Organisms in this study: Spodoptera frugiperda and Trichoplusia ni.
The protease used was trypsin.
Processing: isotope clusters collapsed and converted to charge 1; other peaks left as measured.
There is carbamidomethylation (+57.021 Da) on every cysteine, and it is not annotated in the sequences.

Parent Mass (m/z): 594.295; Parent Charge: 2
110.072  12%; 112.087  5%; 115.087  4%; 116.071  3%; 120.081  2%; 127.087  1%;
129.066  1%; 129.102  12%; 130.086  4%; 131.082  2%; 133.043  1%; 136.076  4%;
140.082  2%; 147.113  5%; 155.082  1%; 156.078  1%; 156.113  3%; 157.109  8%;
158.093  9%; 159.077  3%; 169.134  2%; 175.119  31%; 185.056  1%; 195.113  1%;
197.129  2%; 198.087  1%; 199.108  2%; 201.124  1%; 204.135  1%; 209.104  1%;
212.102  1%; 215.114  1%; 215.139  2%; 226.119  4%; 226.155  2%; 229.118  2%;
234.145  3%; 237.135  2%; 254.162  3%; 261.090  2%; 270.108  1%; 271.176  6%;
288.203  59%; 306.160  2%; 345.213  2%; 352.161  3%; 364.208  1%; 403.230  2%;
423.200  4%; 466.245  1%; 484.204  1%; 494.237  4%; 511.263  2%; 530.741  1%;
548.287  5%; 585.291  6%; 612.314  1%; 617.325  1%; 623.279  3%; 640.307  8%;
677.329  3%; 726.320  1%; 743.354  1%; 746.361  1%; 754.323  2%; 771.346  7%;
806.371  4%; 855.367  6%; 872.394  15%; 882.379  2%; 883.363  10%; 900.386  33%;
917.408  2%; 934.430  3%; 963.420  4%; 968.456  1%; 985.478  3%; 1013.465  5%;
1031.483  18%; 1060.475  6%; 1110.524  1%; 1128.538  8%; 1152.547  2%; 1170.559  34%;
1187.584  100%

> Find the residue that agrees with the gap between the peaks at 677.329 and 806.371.
Peak-to-peak difference 129.042; matches glutamate (E), residue mass 129.043.

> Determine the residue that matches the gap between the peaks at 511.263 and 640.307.
Observed 129.044, residue mass 129.043, matched to glutamate (E).

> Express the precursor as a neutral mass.
With 1.00728 as the proton mass, (m/z − 1.00728) × 2 = 1186.575 Da.

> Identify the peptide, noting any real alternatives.
RPQEEMEIR (confidence 0.99)

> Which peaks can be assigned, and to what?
[(112.09, "imm. R-NH3"), (157.11, "y1-H2O"), (158.09, "y1-NH3"), (175.12, "y1"), (226.12, "int. PQ"), (237.14, "b2-NH3"), (254.16, "b2"), (261.09, "int. EM"), (271.18, "y2-NH3"), (288.20, "y2"), (364.21, "b3-H2O"), (484.20, "int. PQEE"), (494.24, "b4-NH3"), (511.26, "b4"), (548.29, "y4"), (585.29, "prec-H2O²⁺"), (612.31, "a5"), (623.28, "b5-NH3"), (640.31, "b5"), (677.33, "y5"), (743.35, "a6"), (754.32, "b6-NH3"), (771.35, "b6"), (806.37, "y6"), (872.39, "a7"), (882.38, "b7-H2O"), (883.36, "b7-NH3"), (900.39, "b7"), (917.41, "y7-NH3"), (934.43, "y7"), (985.48, "a8"), (1013.47, "b8"), (1031.48, "y8"), (1187.58, "prec")]

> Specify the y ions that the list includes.
y1, y2, y4, y5, y6, y7 and y8.